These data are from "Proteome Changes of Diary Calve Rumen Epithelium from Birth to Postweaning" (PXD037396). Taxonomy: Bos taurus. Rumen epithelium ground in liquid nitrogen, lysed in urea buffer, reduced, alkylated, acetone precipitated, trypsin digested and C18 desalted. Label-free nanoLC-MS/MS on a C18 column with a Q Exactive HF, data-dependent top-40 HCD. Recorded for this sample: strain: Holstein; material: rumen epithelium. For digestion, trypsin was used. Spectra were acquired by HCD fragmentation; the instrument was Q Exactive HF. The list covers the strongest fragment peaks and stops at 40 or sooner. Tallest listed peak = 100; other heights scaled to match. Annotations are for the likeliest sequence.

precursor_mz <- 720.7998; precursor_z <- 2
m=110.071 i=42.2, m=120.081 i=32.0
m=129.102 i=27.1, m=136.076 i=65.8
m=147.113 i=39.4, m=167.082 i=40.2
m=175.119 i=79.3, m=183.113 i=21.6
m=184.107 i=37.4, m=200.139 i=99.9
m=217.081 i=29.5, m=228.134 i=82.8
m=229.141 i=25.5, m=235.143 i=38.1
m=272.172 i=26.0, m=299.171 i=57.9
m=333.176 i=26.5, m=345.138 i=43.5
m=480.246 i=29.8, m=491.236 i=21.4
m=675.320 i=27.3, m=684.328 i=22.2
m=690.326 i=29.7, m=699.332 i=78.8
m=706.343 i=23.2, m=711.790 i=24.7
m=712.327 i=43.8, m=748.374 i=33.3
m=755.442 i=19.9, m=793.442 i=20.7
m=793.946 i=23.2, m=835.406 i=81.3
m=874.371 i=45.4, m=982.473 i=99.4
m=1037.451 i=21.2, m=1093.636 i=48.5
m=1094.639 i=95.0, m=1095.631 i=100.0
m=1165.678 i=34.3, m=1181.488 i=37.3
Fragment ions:
y1 +K	147.113
y3 +GE	333.176
y4 +F	480.246
y7 +SC[Carbamidomethyl]F	874.371
y8 +Y	1037.451
y10 +GS	1181.488
y1-H2O	129.102
prec-H2O^2	711.790
immonium F	120.081
immonium Y	136.076
Best candidate: QMGSYSC[Carbamidomethyl]FFGEK
Confidence: 0.99
PTMs: carbamidomethylation on C7 | Molecular formula: C63H89N15O20S2 | Monoisotopic mass: 1439.5850 Da | Share of listed intensity explained: 20% | Backbone bonds with an ion: 6 of 11 | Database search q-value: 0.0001 | Order not fixed by the main ion series: Q1-M2, G3-S4, S6-F8, G10-E11